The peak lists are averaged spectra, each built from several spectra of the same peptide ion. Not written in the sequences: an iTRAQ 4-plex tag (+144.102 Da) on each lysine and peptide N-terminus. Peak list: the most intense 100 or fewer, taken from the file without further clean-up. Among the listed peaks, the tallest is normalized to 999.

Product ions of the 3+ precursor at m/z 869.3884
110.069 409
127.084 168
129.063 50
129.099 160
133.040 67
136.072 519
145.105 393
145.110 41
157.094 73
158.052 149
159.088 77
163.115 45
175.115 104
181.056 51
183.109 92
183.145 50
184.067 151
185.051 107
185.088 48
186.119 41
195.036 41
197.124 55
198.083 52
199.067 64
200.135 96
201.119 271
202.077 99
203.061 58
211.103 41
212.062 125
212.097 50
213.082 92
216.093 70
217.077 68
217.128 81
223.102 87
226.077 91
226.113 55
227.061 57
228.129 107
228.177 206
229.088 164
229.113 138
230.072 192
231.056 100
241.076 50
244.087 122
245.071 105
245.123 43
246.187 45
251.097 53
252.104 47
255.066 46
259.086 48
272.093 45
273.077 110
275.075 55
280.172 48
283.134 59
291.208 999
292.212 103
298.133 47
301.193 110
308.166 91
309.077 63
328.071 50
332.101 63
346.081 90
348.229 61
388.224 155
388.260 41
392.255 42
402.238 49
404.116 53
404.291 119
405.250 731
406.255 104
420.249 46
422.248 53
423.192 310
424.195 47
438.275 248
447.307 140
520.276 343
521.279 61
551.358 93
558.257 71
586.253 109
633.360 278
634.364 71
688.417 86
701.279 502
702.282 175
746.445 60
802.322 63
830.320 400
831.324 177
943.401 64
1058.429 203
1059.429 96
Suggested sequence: YDYDEIDLNDDDDDIIDNK
Assignment confidence: 99%
Modified residues: only the fixed ones; Chemical formula: C105[13C]6H164N24[15N]2O46; Share of listed intensity explained: 49%; Backbone bonds with an ion: 12 of 18; Residues whose order the peaks leave open: L8-D14
Peak annotations:
136.072 imm(Y)
145.105 intact tag
280.172 a1
291.208 y1
292.212 y1 isotope
308.166 b1
346.081 internal DDD
388.224 y2-NH3
405.250 y2
406.255 y2 isotope
423.192 b2
424.195 b2 isotope
520.276 y3
521.279 y3 isotope
558.257 a3
586.253 b3
633.360 y4
634.364 y4 isotope
701.279 b4
702.282 b4 isotope
746.445 y5
802.322 a5
830.320 b5
831.324 b5 isotope
943.401 b6
1058.429 b7
1059.429 b7 isotope

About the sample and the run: The sample was taken from Plasmodium falciparum. Fragmentation by HCD.